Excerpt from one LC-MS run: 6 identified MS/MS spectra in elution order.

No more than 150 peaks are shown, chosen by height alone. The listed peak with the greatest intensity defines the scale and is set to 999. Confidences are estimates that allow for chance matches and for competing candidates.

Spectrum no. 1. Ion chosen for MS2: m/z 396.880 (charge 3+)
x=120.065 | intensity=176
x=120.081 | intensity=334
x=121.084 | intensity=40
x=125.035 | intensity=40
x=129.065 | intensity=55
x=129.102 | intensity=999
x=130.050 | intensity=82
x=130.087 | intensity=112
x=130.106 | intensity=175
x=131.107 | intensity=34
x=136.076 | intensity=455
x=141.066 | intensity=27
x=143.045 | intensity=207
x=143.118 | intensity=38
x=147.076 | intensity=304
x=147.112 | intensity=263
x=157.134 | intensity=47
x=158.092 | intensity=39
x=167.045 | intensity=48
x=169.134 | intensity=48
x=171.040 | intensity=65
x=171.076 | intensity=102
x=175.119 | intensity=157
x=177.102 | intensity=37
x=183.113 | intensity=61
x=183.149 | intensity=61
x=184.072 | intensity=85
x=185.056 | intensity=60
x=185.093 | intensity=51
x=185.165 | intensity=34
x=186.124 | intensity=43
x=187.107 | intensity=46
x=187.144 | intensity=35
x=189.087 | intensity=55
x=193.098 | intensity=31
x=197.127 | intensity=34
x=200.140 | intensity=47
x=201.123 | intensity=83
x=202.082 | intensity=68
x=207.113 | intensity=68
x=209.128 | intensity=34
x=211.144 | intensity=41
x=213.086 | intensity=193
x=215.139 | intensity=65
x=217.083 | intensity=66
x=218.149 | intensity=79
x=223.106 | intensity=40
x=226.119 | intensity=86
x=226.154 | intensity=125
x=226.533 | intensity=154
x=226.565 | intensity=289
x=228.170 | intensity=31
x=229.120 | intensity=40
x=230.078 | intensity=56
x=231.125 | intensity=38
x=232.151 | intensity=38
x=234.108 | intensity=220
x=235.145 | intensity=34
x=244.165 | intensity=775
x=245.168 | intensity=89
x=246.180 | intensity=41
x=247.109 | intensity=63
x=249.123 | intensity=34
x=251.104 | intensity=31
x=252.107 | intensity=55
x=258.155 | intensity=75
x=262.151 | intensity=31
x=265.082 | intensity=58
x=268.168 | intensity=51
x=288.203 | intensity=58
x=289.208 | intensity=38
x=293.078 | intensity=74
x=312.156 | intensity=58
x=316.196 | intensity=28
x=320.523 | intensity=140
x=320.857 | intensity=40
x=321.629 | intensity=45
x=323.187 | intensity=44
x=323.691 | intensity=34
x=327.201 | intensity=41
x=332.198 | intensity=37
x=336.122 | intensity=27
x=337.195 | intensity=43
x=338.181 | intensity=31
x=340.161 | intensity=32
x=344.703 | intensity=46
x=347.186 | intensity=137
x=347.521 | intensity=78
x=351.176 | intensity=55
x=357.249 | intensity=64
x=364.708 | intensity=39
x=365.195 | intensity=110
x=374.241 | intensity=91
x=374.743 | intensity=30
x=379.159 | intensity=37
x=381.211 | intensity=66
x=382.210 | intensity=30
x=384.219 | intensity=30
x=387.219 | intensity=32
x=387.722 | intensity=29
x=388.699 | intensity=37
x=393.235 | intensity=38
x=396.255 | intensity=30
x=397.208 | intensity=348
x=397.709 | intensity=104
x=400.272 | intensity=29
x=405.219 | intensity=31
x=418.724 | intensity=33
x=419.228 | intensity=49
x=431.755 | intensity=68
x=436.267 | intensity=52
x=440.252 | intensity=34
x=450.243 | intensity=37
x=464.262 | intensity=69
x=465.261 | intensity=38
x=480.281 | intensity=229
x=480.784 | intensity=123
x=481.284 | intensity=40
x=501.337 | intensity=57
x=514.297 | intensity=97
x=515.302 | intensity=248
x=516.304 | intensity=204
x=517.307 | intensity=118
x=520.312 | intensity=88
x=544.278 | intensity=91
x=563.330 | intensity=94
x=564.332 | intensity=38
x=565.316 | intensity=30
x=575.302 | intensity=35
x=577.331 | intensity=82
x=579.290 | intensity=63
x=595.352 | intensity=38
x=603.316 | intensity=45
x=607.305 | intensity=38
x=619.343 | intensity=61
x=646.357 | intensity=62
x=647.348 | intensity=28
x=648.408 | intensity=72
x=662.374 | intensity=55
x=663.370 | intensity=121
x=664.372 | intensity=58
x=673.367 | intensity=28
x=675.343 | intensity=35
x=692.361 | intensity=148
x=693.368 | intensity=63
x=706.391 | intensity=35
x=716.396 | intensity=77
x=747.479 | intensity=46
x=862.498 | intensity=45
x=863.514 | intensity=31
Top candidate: NDPDVKYIPK (high)
Ion assignments:
| m/z | ion |
|---|---|
| 129.102 | y1-H2O+ |
| 130.087 | y1-NH3+ |
| 130.106 | y1-H2O+ isotope |
| 136.076 | imm Y |
| 147.112 | y1+ |
| 202.082 | a2+ |
| 226.154 | y2-H2O+ |
| 230.078 | b2+ |
| 244.165 | y2+ |
| 245.168 | y2+ isotope |
| 312.156 | PDV internal |
| 316.196 | y5-NH3++ |
| 320.523 | y8+++ |
| 320.857 | y8+++ isotope |
| 357.249 | y3+ |
| 374.241 | y6++ |
| 374.743 | y6++ isotope |
| 431.755 | y7++ |
| 440.252 | PDVK internal |
| 480.281 | y8++ |
| 480.784 | y8++ isotope |
| 481.284 | y8++ 2nd isotope |
| 520.312 | y4+ |
| 603.316 | PDVKY internal |
| 648.408 | y5+ |
| 716.396 | PDVKYI internal |
| 747.479 | y6+ |
| 862.498 | y7+ |

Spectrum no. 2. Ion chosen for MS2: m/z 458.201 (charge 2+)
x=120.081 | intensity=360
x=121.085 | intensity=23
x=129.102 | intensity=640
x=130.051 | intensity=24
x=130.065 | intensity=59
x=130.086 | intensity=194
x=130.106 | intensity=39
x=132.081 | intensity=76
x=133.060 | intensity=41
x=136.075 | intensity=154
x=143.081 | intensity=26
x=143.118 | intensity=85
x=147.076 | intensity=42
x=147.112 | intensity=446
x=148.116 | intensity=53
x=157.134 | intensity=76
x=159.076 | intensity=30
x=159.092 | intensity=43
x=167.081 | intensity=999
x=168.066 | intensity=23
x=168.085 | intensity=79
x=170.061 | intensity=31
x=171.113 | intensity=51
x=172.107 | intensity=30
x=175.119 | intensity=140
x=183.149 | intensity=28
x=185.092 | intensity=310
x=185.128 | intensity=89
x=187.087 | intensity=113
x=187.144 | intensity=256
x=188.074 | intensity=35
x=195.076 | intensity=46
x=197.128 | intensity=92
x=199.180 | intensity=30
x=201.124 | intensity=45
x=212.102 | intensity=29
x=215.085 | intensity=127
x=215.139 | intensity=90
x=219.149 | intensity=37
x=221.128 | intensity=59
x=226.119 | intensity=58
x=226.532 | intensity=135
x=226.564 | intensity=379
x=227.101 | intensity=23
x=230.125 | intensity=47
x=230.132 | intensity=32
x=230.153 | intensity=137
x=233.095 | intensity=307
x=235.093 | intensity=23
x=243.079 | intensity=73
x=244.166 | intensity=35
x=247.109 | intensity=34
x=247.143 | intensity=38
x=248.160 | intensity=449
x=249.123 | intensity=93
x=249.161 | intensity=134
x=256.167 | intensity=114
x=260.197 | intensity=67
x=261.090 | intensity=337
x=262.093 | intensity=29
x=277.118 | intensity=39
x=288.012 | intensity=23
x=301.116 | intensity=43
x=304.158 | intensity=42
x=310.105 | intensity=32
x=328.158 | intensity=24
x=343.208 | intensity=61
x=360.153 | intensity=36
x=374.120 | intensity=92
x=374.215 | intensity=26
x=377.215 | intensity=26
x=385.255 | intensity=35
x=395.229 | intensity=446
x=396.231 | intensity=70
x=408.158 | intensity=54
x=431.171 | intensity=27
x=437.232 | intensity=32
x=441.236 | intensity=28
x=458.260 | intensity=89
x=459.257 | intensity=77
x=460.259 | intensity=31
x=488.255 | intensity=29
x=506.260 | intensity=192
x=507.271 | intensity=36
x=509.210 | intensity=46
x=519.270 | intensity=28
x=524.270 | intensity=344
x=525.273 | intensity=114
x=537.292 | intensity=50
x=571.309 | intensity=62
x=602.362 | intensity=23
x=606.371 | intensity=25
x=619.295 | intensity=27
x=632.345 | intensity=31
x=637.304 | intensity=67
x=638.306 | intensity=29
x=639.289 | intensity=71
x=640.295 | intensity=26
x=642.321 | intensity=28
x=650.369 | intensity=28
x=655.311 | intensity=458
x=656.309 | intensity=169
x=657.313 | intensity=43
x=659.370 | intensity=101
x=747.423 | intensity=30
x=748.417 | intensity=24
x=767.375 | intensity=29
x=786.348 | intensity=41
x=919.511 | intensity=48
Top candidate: EMMEFTK (high)
Ion assignments:
| m/z | ion |
|---|---|
| 120.081 | imm F |
| 121.085 | imm F isotope |
| 129.102 | y1-H2O+ |
| 130.086 | y1-NH3+ |
| 147.112 | y1+ |
| 148.116 | y1+ isotope |
| 230.153 | y2-H2O+ |
| 233.095 | a2+ |
| 243.079 | b2-H2O+ |
| 248.160 | y2+ |
| 249.161 | y2+ isotope |
| 261.090 | b2+ |
| 262.093 | b2+ isotope |
| 328.158 | y5++ |
| 374.120 | b3-H2O+ |
| 377.215 | y3-H2O+ |
| 395.229 | y3+ |
| 396.231 | y3+ isotope |
| 408.158 | MEF internal |
| 506.260 | y4-H2O+ |
| 524.270 | y4+ |
| 525.273 | y4+ isotope |
| 637.304 | y5-H2O+ |
| 638.306 | y5-H2O+ isotope |
| 655.311 | y5+ |
| 656.309 | y5+ isotope |
| 657.313 | y5+ 2nd isotope |
| 786.348 | y6+ |

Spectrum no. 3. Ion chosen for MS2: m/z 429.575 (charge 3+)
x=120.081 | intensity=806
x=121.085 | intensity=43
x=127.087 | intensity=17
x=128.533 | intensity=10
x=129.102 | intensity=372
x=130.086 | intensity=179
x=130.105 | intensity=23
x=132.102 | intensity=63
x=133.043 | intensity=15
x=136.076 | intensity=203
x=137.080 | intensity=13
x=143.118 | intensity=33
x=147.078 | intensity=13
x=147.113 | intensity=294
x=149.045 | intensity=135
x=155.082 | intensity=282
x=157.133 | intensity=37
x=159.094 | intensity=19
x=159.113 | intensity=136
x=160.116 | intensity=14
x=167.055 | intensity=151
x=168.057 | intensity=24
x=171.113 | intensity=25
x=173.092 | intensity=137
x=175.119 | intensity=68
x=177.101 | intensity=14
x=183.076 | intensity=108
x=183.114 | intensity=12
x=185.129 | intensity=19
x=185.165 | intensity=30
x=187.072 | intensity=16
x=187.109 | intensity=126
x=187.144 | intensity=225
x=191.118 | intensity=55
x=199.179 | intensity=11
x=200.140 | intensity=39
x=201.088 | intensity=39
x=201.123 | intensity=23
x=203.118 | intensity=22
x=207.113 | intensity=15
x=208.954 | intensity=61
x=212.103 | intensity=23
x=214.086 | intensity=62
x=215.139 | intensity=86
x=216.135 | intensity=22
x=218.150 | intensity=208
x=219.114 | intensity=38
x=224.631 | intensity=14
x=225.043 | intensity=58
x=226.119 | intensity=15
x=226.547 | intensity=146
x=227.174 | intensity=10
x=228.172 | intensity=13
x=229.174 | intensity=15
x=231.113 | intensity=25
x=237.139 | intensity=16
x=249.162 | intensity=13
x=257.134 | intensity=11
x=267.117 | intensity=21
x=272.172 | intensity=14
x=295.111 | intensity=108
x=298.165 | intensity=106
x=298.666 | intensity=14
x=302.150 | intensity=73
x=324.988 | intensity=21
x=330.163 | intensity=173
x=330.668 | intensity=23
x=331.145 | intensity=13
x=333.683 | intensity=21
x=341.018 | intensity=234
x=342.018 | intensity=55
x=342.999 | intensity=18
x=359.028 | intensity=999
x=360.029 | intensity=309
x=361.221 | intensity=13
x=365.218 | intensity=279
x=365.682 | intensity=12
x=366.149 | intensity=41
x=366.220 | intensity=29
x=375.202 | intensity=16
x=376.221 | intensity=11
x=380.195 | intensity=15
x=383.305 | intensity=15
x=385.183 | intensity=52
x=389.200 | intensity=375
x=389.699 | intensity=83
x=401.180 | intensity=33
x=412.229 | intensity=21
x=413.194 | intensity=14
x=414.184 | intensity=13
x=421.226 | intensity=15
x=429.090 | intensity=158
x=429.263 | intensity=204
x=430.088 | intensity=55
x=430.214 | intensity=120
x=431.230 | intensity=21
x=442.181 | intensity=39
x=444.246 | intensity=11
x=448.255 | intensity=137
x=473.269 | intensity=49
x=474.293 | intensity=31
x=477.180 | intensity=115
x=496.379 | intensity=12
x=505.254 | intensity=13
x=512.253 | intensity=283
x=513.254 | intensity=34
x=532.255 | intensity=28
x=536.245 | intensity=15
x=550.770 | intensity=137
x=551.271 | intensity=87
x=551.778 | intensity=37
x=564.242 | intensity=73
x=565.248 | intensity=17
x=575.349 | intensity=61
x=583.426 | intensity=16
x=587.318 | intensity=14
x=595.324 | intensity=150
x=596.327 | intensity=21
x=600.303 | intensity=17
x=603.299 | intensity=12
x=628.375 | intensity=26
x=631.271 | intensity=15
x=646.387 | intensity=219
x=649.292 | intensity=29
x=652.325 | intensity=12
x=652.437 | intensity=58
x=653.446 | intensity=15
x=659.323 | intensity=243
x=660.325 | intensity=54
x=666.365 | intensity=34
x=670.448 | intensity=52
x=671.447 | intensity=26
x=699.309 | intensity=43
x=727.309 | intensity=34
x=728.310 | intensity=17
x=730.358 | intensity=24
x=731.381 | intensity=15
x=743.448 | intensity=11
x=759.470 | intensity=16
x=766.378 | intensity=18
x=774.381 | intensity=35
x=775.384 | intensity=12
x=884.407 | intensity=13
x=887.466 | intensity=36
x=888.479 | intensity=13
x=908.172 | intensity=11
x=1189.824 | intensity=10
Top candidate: IASKLDWPGTAK (fairly high)
Ion assignments:
| m/z | ion |
|---|---|
| 129.102 | y1-H2O+ |
| 130.086 | y1-NH3+ |
| 130.105 | y1-H2O+ isotope |
| 147.113 | y1+ |
| 157.133 | a2+ |
| 159.094 | imm W |
| 185.129 | b2+ |
| 200.140 | y2-H2O+ |
| 201.123 | y2-NH3+ |
| 218.150 | y2+ |
| 237.139 | y5++ |
| 376.221 | y4+ |
| 473.269 | y5+ |
| 587.318 | y11++ |
| 628.375 | b6+ |
| 774.381 | y7+ |
| 775.384 | y7+ isotope |
| 887.466 | y8+ |
Another precursor seems to contribute: EAFM[Oxidation]FAK (2+, m/z 430.20): b2+ 201.088, y3+ 365.218, y4+ 512.253, y5+ 659.323, y6+ 730.358

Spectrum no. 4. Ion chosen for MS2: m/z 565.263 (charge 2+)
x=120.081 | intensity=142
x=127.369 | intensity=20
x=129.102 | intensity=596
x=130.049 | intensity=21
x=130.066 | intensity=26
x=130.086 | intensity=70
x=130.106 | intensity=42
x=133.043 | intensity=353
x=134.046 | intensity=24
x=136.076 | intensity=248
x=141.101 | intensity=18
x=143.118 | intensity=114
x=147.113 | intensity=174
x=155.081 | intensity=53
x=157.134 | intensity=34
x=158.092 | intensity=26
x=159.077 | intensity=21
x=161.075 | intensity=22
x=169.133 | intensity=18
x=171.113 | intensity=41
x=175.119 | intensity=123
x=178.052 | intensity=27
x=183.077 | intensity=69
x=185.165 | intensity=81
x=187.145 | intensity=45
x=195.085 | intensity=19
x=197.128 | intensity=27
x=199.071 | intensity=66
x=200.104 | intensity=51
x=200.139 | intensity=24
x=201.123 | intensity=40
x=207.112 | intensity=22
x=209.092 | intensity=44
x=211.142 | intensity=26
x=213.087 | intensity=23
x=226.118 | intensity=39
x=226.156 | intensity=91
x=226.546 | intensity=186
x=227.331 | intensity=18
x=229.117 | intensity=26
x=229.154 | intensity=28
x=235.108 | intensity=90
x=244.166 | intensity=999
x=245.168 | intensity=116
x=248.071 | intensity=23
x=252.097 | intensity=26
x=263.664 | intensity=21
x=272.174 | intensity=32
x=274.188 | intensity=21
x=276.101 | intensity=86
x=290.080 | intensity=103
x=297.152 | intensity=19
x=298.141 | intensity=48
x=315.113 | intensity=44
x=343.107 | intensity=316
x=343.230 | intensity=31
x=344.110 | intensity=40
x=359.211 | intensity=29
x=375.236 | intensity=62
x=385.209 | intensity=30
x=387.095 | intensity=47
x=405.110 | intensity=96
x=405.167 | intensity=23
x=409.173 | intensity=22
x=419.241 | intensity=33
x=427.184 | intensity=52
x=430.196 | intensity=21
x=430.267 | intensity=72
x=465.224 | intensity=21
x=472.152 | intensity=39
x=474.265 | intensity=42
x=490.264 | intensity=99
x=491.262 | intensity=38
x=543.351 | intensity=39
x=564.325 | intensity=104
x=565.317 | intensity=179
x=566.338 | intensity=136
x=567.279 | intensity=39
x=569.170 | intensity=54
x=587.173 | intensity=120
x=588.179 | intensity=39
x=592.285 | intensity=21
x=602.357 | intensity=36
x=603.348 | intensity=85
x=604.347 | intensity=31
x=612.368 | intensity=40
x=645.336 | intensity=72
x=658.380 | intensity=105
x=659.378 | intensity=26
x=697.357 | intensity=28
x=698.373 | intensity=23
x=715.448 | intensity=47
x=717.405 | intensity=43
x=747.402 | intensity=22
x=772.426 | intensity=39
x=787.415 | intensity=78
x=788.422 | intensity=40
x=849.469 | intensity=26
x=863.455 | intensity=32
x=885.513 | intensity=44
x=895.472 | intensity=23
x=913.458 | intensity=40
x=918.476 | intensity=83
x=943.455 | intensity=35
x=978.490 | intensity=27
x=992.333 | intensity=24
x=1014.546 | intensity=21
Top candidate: [Gln->pyro-Glu]-QAC[Carbamidomethyl]EDLSVPK (high)
Ion assignments:
| m/z | ion |
|---|---|
| 129.102 | y1-H2O+ |
| 130.086 | y1-NH3+ |
| 133.043 | imm C(cam) |
| 134.046 | imm C(cam) isotope |
| 147.113 | y1+ |
| 155.081 | a2+ |
| 183.077 | b2+ |
| 226.156 | y2-H2O+ |
| 244.166 | y2+ |
| 245.168 | y2+ isotope |
| 263.664 | y5-NH3++ |
| 272.174 | y5++ |
| 315.113 | a3+ |
| 343.107 | b3+ |
| 343.230 | y3+ |
| 344.110 | b3+ isotope |
| 385.209 | y7-H2O++ |
| 387.095 | C[Carbamidomethyl]ED-H2O internal |
| 405.110 | C[Carbamidomethyl]ED internal |
| 430.267 | y4+ |
| 465.224 | y8-H2O++ |
| 472.152 | b4+ |
| 543.351 | y5+ |
| 569.170 | b5-H2O+ |
| 587.173 | b5+ |
| 588.179 | b5+ isotope |
| 658.380 | y6+ |
| 659.378 | y6+ isotope |
| 787.415 | y7+ |
| 788.422 | y7+ isotope |

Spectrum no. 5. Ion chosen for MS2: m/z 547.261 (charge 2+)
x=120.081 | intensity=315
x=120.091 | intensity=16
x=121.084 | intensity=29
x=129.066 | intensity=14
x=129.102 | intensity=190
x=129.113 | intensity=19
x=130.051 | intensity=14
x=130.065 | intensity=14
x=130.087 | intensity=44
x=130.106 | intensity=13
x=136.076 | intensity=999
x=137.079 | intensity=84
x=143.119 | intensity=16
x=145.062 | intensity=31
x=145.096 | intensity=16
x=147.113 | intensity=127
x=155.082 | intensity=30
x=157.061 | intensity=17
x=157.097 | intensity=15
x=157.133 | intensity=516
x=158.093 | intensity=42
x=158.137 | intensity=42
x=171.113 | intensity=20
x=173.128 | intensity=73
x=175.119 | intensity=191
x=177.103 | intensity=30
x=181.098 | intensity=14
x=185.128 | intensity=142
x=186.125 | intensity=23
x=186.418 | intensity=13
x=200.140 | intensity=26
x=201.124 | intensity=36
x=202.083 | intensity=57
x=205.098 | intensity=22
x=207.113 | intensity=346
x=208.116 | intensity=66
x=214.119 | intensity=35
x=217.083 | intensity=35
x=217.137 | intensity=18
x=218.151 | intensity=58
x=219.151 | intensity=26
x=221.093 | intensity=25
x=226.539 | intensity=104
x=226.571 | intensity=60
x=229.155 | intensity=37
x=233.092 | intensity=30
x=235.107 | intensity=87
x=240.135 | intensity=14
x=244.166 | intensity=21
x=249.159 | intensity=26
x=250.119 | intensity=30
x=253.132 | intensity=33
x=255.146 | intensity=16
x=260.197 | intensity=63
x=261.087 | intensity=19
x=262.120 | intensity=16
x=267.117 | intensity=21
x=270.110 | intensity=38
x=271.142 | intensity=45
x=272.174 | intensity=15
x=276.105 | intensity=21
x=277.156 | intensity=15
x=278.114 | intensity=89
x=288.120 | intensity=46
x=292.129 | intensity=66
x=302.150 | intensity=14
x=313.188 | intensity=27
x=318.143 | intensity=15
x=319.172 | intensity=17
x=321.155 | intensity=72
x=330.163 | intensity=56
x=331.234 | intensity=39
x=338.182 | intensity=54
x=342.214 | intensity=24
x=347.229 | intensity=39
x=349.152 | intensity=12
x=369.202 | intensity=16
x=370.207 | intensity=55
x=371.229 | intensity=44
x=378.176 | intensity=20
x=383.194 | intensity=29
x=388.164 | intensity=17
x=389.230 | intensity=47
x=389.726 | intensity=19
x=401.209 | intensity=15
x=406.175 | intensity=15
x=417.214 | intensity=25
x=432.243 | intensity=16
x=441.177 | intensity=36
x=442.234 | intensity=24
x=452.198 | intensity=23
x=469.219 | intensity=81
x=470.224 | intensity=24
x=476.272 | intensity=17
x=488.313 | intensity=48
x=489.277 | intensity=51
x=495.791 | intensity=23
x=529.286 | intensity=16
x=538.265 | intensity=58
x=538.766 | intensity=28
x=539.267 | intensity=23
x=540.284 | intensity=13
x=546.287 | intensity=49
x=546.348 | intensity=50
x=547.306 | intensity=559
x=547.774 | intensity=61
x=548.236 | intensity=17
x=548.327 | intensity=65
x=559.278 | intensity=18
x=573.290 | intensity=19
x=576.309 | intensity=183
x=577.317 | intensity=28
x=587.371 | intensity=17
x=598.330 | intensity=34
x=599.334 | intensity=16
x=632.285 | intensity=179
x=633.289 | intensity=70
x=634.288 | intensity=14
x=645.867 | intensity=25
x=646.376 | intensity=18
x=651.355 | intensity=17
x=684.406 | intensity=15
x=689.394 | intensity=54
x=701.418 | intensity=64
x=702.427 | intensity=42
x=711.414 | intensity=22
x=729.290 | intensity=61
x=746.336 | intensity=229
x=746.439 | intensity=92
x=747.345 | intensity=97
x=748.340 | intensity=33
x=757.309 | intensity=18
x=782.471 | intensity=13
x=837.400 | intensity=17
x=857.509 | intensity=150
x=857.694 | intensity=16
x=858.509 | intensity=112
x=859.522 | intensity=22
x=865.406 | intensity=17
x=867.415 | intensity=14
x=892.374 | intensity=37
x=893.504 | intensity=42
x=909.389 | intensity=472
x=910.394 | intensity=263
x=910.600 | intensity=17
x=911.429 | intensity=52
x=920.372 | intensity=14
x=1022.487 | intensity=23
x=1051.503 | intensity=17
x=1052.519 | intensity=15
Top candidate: ALYNYMYR (high)
Ion assignments:
| m/z | ion |
|---|---|
| 129.113 | imm R |
| 136.076 | imm Y |
| 137.079 | imm Y isotope |
| 157.133 | a2+ |
| 158.093 | y1-NH3+ |
| 158.137 | a2+ isotope |
| 175.119 | y1+ |
| 185.128 | b2+ |
| 249.159 | LY-CO internal |
| 250.119 | YN-CO internal |
| 277.156 | LY internal |
| 278.114 | YN internal |
| 321.155 | y2-NH3+ |
| 338.182 | y2+ |
| 441.177 | YNY internal |
| 452.198 | y3-NH3+ |
| 469.219 | y3+ |
| 470.224 | y3+ isotope |
| 632.285 | y4+ |
| 633.289 | y4+ isotope |
| 634.288 | y4+ 2nd isotope |
| 746.336 | y5+ |
| 747.345 | y5+ isotope |
| 892.374 | y6-NH3+ |
| 909.389 | y6+ |
| 910.394 | y6+ isotope |
| 1022.487 | y7+ |

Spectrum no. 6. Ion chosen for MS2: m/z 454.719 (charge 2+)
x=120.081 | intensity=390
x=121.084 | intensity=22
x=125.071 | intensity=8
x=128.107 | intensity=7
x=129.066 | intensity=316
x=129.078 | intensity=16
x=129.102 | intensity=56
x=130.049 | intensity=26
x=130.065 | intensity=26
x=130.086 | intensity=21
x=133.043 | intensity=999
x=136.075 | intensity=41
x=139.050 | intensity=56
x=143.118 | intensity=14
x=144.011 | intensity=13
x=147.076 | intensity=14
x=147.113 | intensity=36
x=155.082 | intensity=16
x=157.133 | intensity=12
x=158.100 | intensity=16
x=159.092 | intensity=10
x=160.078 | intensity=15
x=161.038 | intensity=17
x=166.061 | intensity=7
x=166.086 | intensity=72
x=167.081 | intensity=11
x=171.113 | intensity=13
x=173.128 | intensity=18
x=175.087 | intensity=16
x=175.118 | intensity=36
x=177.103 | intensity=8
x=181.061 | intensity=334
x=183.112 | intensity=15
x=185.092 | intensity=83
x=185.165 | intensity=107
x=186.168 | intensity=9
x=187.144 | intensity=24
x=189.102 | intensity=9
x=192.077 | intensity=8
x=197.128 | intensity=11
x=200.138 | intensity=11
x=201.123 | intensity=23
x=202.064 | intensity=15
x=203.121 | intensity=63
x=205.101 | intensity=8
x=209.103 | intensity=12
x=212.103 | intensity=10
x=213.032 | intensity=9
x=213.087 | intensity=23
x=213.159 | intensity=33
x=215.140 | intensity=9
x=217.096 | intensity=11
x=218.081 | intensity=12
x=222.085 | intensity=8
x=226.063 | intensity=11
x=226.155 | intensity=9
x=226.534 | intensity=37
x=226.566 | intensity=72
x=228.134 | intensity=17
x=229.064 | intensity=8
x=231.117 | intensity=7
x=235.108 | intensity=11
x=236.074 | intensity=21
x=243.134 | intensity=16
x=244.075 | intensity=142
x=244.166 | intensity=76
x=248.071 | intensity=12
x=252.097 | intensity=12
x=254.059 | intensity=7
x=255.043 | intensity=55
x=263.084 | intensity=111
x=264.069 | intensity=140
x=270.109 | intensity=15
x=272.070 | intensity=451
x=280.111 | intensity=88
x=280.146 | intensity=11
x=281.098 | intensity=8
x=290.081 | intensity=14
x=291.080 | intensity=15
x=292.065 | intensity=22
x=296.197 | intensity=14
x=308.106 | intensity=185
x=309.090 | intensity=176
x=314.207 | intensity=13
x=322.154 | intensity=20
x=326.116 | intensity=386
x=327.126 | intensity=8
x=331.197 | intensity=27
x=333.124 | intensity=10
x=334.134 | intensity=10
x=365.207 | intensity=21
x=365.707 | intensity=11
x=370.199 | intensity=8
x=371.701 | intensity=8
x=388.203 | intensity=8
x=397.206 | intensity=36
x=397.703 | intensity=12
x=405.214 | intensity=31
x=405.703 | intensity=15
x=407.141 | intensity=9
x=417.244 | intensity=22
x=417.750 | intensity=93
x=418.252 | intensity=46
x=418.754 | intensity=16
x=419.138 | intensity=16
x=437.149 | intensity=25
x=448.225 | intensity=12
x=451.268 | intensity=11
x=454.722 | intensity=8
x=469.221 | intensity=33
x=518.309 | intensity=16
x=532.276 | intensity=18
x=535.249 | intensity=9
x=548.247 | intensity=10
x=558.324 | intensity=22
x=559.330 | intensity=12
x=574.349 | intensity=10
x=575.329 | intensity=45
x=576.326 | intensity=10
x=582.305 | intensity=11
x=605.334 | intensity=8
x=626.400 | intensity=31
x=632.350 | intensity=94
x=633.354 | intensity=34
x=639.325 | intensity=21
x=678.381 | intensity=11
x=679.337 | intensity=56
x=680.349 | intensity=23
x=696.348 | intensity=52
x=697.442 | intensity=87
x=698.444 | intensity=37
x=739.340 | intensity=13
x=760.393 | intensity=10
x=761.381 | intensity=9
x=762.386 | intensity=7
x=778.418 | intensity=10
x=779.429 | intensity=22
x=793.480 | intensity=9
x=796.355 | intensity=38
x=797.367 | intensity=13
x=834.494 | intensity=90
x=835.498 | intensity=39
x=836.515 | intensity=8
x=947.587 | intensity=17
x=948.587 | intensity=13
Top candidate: DPGGLFM[Oxidation]R (fairly high)
Ion assignments:
| m/z | ion |
|---|---|
| 120.081 | imm F |
| 121.084 | imm F isotope |
| 175.118 | y1+ |
| 185.092 | a2+ |
| 213.087 | b2+ |
| 252.097 | b3-H2O+ |
| 270.109 | b3+ |
| 322.154 | y2+ |
| 327.126 | b4+ |
| 365.207 | y7-CH4SO++ |
| 365.707 | y7-CH4SO++ isotope |
| 397.206 | y7++ |
| 469.221 | y3+ |
| 518.309 | y4-CH4SO+ |
| 575.329 | y5-CH4SO+ |
| 582.305 | y4+ |
| 632.350 | y6-CH4SO+ |
| 633.354 | y6-CH4SO+ isotope |
| 639.325 | y5+ |
| 696.348 | y6+ |
Another precursor seems to contribute: LGGFSWDK (2+, m/z 455.23): y1+ 147.113, b2+ 171.113, b3+ 228.134, y4+ 535.249, y6+ 739.340, y7+ 796.355

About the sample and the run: Sample source (organism): Fervidobacterium pennivorans DSM 9078. Conditions of this sample: strain: DSM 9078; genome: CP003260. Cleaved with trypsin. These spectra were measured on Orbitrap Exploris 480.